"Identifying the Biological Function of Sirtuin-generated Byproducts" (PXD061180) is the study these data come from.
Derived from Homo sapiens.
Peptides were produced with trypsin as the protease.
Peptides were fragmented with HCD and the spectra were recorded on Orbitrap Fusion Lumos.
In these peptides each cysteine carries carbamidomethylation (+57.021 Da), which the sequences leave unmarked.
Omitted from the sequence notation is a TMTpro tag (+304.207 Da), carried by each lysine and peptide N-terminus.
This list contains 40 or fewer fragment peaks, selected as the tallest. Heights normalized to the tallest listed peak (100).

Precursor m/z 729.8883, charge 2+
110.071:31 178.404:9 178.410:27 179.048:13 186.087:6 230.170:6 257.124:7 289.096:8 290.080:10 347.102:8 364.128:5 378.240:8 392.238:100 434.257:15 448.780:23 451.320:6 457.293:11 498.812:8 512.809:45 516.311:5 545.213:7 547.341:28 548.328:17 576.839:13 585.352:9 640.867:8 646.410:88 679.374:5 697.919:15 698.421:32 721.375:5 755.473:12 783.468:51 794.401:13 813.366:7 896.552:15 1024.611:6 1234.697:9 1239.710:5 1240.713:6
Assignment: EIVHIQAGQC (0.50); or EIVHLQAGQC (0.50)
Assigned peaks, assuming the first:
imm. H	110.071
y1	179.048
internal GQ	186.087
internal QAG	257.124
y2-H2O	289.096
y2-NH3	290.080
y3-NH3	347.102
y3	364.128
b1	434.257
b5^2	448.780
b6^2	512.809
b2	547.341
b7^2	548.328
b8^2	576.839
b9^2	640.867
b3	646.410
precursor-NH3^2	721.375
a4	755.473
b4	783.468
y7	813.366
b5	896.552
b6	1024.611